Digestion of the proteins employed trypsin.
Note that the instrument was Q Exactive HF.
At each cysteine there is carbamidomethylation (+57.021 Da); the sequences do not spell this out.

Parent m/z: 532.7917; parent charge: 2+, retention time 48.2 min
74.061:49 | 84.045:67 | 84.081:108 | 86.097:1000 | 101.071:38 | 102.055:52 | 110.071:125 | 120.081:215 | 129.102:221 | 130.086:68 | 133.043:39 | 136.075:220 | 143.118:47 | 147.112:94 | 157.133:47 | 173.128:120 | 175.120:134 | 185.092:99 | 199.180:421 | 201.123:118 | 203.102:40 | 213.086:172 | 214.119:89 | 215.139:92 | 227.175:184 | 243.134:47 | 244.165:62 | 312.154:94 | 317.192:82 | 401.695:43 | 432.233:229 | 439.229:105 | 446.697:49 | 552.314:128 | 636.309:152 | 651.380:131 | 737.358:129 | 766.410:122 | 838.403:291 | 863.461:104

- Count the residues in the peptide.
  A total of 10 residues.

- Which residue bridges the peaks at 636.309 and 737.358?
  The difference is 101.049, which corresponds to threonine (T), residue mass 101.048.

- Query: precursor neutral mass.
  1063.569 Da, found by subtracting 1.00728 from the m/z and multiplying the difference by 2.

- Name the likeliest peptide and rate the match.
  LLTTGFDAAR
Chance of being right: 99%
Lower-ranked matches: n/a

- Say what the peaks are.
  {"imm(L/I)": 86.097, "a2": 199.180, "y8": 838.403, "imm(F)": 120.081, "b2": 227.175, "y6": 636.309, "y1": 175.120, "y7": 737.358, "TT-H2O internal": 185.092, "LT internal": 215.139, "y3": 317.192, "imm(T)": 74.061, "TT internal": 203.102}

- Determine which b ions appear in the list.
  b2.

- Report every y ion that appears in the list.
  y1, y3, y6, y7 and y8.